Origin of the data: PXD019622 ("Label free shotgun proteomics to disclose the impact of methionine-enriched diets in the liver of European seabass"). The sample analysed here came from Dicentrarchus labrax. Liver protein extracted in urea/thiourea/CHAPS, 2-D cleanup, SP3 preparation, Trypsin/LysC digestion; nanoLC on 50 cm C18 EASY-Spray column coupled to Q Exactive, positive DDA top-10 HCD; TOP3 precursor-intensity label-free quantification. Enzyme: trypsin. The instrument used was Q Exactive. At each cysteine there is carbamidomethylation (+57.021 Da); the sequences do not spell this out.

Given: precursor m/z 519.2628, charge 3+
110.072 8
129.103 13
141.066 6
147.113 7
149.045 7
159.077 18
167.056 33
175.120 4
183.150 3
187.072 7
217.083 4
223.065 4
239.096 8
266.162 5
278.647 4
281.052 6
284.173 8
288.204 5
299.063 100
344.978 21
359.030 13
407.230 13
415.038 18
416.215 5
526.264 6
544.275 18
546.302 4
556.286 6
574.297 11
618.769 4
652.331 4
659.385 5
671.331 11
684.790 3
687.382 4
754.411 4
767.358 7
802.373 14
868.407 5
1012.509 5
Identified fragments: 110.07 is H immonium | 129.10 is y1-18 | 147.11 is y1 | 159.08 is a2 | 187.07 is b2 | 266.16 is y2-18 | 284.17 is y2 | 416.22 is b4 | 526.26 is b5-18 | 544.28 is b5 | 671.33 is y5 | 754.41 is b7 | 802.37 is y6 | 1012.51 is y8
Putative peptide: DATKQPLMCVQHK
Certainty: 0.99
PTMs: only the fixed ones; Monoisotopic mass: 1554.7647 Da; Mass error: +1.2 ppm; Share of listed intensity explained: 30%; Backbone bonds with an ion: 7 of 12; Protein match: Carboxylesterase 2b (ces2b, A0A8P4GEB0); Taxon: Dicentrarchus labrax; Residues the ladder does not order: D1-A2, T3-K4, P6-L7, C9-Q11